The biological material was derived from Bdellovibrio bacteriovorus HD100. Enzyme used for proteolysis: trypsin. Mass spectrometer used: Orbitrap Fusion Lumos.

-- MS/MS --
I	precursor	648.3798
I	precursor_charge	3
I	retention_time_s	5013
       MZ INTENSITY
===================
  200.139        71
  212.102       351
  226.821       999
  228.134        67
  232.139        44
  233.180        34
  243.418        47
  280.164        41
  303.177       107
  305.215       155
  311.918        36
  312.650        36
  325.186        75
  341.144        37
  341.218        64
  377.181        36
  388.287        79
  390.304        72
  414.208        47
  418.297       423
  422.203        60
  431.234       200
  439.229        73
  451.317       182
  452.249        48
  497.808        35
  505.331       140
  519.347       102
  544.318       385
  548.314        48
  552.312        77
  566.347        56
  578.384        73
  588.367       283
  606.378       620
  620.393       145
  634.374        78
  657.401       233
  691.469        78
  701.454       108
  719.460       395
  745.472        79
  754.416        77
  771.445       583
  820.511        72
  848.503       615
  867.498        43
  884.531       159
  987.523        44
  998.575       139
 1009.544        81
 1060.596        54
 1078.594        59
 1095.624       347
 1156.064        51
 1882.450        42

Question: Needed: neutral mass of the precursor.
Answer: A neutral mass of 1942.118 Da follows from (m/z − 1.00728) × 3.

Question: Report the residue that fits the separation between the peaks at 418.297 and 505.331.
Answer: The interval measures 87.034 and matches serine (S), residue mass 87.032.

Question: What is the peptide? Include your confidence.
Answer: [+304.2071]-LSTLEPNINLLQAGR (secure)

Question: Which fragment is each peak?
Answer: y2 (232.139) | y3 (303.177) | y4 (431.234) | y5 (544.318) | y6 (657.401) | y7 (771.445) | y8 (884.531) | y9 (998.575) | y10 (1095.624) | y10^2+ (548.314) | b1 (418.297) | b2 (505.331) | b3 (606.378) | b4 (719.460) | b5 (848.503) | y4-17 (414.208) | y7-17 (754.416) | y8-17 (867.498) | y10-17 (1078.594) | b3-18 (588.367) | b4-18 (701.454) | a1 (390.304) | a3 (578.384) | a4 (691.469) | a5 (820.511) | int(NI-28) (200.139) | int(PN) (212.102) | int(NI) (228.134) | int(PNI) (325.186) | int(EPN) (341.144) | int(INL) (341.218) | int(PNIN) (439.229) | int(PNINL) (552.312) | tag ion (305.215)

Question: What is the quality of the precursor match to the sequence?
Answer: A theoretical m/z of 648.3797 puts the error at +0.2 ppm.

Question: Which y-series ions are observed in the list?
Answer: y2, y3, y4, y5, y6, y7, y8, y9 and y10.

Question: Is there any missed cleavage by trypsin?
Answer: Zero missed sites.

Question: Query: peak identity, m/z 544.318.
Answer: For m/z 544.318, the assignment is y5: the last 5 residues (LQAGR), charge 1+.